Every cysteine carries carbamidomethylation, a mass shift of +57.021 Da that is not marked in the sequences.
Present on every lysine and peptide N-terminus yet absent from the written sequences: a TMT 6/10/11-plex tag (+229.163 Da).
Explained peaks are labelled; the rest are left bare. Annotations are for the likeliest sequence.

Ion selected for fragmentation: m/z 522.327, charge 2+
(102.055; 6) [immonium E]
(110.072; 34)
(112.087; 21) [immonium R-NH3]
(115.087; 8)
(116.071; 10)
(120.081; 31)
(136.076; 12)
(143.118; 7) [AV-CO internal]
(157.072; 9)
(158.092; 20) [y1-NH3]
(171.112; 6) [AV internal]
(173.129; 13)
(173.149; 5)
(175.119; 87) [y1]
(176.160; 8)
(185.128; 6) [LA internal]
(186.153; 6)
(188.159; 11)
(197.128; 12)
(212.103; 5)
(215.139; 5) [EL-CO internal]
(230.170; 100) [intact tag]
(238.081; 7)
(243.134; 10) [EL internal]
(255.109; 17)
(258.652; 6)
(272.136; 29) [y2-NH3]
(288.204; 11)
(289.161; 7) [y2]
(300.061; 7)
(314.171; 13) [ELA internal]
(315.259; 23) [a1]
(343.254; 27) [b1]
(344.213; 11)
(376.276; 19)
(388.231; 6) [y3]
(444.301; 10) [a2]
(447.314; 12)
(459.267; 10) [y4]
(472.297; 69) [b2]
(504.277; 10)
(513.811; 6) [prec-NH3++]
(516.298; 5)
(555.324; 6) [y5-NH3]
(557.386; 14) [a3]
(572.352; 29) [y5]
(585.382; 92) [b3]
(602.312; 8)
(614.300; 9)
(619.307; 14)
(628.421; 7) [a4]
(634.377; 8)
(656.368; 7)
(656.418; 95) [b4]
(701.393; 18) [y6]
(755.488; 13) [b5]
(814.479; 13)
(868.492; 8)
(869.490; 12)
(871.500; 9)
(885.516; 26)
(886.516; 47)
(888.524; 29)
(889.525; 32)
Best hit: LELAVNR
Probability correct: 99%
Modifications: only the fixed ones
Calculated monoisotopic mass: 1042.6338 Da
Bond coverage: 6 of 6
Protein match: Leucine-rich repeat-containing protein 39 (Lrrc39, Q8BGI7)
Species: Mus musculus
Measured neutral mass: 1042.639 Da

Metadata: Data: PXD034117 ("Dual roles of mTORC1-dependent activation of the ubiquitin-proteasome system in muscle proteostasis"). Source species: Mus musculus. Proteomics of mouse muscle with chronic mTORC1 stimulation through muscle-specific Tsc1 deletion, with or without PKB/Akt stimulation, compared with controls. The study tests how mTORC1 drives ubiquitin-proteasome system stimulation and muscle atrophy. Experimental condition: material: skeletal muscle. Peptides were generated by digestion with trypsin. Spectrometer: Q Exactive HF.